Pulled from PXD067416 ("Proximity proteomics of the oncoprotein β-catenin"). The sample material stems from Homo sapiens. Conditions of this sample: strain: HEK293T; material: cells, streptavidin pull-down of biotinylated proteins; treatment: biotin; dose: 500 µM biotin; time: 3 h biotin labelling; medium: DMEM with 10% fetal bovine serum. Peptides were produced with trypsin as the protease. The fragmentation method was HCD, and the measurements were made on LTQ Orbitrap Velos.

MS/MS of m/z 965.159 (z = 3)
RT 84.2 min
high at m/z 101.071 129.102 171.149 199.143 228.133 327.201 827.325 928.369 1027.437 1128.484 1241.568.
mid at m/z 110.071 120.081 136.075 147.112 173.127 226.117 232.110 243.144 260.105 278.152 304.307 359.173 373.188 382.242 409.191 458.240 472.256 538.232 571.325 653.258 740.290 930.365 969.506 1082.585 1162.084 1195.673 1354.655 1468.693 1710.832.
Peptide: VVQMLGSLGGQINKNLLTVTSSDEMMK [almost certain]
Chemical formula: C122H213N33O41S3; Calculated mass: 2892.4759 Da; Intensity explained: 88%; Protein match: DNA-dependent protein kinase catalytic subunit (PRKDC, P78527); Residues the ladder does not order: G6-I12, N13-K14
Annotated peaks:
147.112,y1
278.152,y2
409.191,y3
538.232,y4
653.258,y5
740.290,y6
827.325,y7
928.369,y8
1027.437,y9
1128.484,y10
1241.568,y11
1354.655,y12
1468.693,y13
1710.832,y15
1162.084,y22++
199.143,b2
327.201,b3
458.240,b4
571.325,b5
129.102,y1-H2O
171.149,a2
228.133,VQ internal
232.110,QM-CO internal
243.144,NK internal
260.105,QM internal
359.173,VQM internal
373.188,QML internal
472.256,VQML internal
101.071,imm(Q)